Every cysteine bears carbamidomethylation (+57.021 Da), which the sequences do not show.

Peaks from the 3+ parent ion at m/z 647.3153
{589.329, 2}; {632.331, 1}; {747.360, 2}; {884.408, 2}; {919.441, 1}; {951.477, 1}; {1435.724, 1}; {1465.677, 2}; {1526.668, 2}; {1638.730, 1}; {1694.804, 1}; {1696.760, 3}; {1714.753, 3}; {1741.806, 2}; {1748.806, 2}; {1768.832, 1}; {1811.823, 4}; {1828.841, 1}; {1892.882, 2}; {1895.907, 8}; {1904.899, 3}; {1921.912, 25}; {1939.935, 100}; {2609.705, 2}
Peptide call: KATLQAEQLSNELATER and a calcium ion in place of two protons (+37.947 Da), position not fixed by the fragments - tentative, 40%; something else - tentative, 60%
Observed mass: 1938.924 Da
Annotated peaks:
589.329	y(5)
919.441	y(8)
1526.668	y(13)
1748.806	b(16)-NH3
1811.823	y(16)
1939.935	precursor

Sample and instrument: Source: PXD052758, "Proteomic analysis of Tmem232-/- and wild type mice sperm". Organism: Mus musculus. Sample conditions: material: sperm from caudal epididymis; time: 8 weeks old; multiplexed genotypes: Tmem232 knockout and wild type. Peptides were produced with trypsin as the protease. Mass spectrometer used: timsTOF Pro. Processing: isotope clusters collapsed and converted to charge 1; other peaks left as measured.